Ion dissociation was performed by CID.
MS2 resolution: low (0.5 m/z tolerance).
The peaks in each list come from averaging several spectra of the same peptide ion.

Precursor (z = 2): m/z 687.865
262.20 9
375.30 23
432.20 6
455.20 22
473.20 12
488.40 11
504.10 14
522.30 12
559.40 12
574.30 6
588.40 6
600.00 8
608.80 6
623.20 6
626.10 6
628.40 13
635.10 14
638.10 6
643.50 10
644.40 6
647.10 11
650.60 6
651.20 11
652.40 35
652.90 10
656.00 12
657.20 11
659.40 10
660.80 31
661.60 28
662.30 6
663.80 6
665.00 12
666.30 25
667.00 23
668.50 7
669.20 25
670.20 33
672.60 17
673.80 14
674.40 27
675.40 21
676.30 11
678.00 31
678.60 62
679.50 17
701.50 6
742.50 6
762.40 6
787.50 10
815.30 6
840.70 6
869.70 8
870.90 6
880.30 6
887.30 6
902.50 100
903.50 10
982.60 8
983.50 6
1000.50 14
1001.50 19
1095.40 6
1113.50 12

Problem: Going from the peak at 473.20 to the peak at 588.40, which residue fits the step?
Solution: The gap amounts to 115.20; the matching residue is aspartate (D) at residue mass 115.03.

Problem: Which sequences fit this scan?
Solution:
1) ASNTVDLDAIISR - firm

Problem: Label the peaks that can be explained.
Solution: y2 at 262.20 | y3 at 375.30 | b5-H2O at 455.20 | b5 at 473.20 | y4 at 488.40 | y5 at 559.40 | b6 at 588.40 | y11^2+ at 608.80 | y12^2+ at 652.40 | y6 at 674.40 | prec-H2O^2+ at 678.60 | b7 at 701.50 | y7 at 787.50 | b9 at 887.30 | y8 at 902.50 | y8 M+1 at 903.50 | b10 at 1000.50 | y9 at 1001.50 | b11 at 1113.50

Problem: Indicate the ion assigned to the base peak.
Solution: The annotation at m/z 902.50 is y8, which stands for the last 8 residues (DLDAIISR), charge 1+.

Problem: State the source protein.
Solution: ATP-dependent RNA helicase drs1 (drs1, Q09903), residues 128 to 140.